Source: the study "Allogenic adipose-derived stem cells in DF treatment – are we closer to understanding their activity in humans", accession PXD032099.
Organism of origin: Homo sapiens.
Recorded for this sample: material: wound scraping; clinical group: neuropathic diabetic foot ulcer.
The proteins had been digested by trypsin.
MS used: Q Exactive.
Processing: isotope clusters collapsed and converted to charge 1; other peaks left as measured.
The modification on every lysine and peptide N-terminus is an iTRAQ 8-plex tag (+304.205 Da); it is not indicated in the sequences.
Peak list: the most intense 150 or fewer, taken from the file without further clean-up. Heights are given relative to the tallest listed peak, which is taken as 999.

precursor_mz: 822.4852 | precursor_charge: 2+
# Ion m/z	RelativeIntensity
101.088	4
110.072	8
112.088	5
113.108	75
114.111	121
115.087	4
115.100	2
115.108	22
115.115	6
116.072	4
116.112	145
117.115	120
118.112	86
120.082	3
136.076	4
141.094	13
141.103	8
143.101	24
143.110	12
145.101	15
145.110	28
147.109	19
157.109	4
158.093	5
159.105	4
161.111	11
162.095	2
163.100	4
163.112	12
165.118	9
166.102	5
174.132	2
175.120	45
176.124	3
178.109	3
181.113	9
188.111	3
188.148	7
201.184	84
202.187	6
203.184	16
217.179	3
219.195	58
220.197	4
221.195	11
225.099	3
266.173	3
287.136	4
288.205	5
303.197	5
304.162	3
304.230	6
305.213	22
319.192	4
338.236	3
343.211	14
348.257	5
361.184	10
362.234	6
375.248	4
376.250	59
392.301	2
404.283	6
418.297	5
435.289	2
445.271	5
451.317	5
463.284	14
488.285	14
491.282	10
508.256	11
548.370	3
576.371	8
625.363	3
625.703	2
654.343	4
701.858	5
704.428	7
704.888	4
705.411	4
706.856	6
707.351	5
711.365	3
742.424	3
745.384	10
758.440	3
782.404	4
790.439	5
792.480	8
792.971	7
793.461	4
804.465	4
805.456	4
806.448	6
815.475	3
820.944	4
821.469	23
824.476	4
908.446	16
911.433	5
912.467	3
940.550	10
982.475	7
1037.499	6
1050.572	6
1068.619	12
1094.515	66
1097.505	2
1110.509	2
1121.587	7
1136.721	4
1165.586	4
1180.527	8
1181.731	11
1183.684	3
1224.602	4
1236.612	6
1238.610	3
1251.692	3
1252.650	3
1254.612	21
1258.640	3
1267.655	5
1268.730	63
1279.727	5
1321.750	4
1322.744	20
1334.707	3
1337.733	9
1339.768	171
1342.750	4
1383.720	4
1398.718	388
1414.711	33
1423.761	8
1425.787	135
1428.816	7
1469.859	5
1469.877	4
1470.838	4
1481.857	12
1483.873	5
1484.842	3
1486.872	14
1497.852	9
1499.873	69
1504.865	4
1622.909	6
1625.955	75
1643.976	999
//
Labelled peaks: y1 (175.120) | y2 (304.162) | y3 (361.184) | y4 (508.256) | y5 (940.550) | y6 (1068.619) | y8 (1268.730) | b1 (376.250) | b2 (463.284) | b3 (576.371) | b4 (704.428) | b5 (1136.721) | b8 (1469.859) | y1-H2O (157.109) | y1-NH3 (158.093) | y2-NH3 (287.136) | y8-NH3 (1251.692) | b2-H2O (445.271) | a1 (348.257) | a2 (435.289) | a3 (548.370) | prec (1643.976) | R-NH3 immonium (112.088) | cleaved tag (305.213) | reporter ion (113.108) | reporter ion (114.111) | reporter ion (115.108) | reporter ion (115.115) | reporter ion (116.112) | reporter ion (117.115) | reporter ion (118.112) | y1 iso1 (176.124)
First choice: ASLQKFGER
Estimated confidence: 75%
Competing matches: ASIQKFGER [15%]
Measured neutral mass: 1642.956 Da